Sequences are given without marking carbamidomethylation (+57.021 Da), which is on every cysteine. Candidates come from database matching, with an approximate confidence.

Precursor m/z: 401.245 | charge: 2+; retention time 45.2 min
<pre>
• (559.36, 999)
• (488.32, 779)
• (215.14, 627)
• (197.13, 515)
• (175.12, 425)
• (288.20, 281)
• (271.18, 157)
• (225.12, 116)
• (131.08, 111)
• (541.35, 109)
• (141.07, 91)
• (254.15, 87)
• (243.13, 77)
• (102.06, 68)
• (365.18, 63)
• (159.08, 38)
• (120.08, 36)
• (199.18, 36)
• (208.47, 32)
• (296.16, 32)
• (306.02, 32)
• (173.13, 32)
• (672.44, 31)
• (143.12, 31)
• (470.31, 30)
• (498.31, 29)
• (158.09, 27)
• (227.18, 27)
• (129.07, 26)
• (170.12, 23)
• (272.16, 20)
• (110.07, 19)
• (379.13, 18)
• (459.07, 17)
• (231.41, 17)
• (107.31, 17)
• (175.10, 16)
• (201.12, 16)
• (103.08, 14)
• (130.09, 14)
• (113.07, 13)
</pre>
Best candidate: ELASLLR 98%
PTMs: none
Formula: C35H64N10O11
Theoretical neutral mass: 800.4756 Da
Explained intensity: 82%
Residues the ladder does not order: S4-L5
Labelled peaks:
175.12: y1
288.20: y2
488.32: y4
559.36: y5
672.44: y6
243.13: b2
158.09: y1-NH3
271.18: y2-NH3
470.31: y4-H2O
541.35: y5-H2O
225.12: b2-H2O
296.16: b3-H2O
102.06: a1
215.14: a2
131.08: int AS-CO
141.07: int AS-H2O
159.08: int AS
173.13: int SL-CO
199.18: int LL-CO
201.12: int SL
227.18: int LL
254.15: int LAS-H2O
272.16: int LAS

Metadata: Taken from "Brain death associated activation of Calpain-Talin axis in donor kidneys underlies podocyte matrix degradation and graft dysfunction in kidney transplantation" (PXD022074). The sample was obtained from Homo sapiens. Sample details: run type: fraction series; material: kidney cortex biopsy, pooled; fraction: gel slice 09. Enzymatic digestion was performed using trypsin. Analysis was carried out on Q Exactive HF.